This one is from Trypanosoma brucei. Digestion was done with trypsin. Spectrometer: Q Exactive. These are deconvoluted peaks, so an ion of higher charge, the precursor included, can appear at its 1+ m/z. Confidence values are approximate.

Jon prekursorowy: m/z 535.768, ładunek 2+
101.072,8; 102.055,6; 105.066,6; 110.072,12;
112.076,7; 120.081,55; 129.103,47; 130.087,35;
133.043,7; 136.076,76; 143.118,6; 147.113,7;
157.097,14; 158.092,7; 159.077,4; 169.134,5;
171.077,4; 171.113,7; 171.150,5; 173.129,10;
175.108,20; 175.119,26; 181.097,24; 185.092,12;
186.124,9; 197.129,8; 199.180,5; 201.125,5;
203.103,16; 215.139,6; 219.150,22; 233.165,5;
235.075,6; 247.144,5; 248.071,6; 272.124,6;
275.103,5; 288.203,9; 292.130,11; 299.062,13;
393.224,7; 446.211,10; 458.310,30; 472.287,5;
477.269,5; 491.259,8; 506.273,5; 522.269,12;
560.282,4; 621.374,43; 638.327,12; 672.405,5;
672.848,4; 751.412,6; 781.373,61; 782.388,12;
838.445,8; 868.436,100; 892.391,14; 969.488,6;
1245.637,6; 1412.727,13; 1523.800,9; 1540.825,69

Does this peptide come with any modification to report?
Yes, it has carbamidomethylation on C4.

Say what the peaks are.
{"175.119": "y1 +R", "288.203": "y2 +I", "458.310": "y4 +GI", "621.374": "y5 +Y", "868.436": "y7 +SC[Carbamidomethyl]", "969.488": "y8 +T", "203.103": "b2 +TT", "158.092": "y1-NH3", "185.092": "b2-H2O", "272.124": "b3-H2O", "175.108": "a2", "133.043": "imm(C(cam))", "136.076": "imm(Y)"}

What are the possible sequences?
TTSC[Carbamidomethyl]YGIIR
Conf.: 0.99
Alternatives: nothing close

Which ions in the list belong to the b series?
b2.

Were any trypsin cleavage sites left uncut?
None were missed.

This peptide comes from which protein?
SET domain-containing protein (Tb09.211.1620, Q38DZ4), residues 233 to 241.